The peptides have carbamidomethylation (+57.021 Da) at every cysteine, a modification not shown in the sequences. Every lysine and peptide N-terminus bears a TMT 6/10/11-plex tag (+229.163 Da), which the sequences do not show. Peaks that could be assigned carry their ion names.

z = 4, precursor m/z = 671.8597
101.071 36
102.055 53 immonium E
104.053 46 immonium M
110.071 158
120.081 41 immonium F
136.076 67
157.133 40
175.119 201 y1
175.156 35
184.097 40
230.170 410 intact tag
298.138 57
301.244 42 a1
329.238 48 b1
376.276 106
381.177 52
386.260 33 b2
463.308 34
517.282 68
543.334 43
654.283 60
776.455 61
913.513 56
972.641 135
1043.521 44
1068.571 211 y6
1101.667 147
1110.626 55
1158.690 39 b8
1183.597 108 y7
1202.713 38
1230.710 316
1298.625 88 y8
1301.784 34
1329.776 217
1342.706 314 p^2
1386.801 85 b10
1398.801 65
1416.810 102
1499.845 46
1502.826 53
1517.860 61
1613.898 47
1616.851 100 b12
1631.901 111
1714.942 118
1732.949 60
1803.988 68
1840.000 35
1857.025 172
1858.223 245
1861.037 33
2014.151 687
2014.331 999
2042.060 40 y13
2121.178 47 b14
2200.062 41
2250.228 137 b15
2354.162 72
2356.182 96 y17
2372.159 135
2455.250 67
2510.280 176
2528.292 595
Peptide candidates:
#1 VGGAEGTKLDDDFKEMER | 99%
PTMs: only the fixed ones | Theoretical neutral mass: 2683.4096 Da | Precursor mass error: +0.0 ppm | Cleavages seen: 10 of 17 | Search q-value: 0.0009 | Taxon: Homo sapiens | Residues whose order the peaks leave open: G3-E5, G6-K8, L9-D10, F13-K14, M16-E17

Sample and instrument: The sample was obtained from Homo sapiens. Recorded for this sample: material: esophageal biopsy; multiplexed: Barrett's esophagus, paired adjacent normal and non-Barrett's control biopsies. Enzyme: trypsin. Acquired on Q Exactive HF-X. Fragment m/z values are singly charged equivalents where a charge could be assigned, and as recorded otherwise.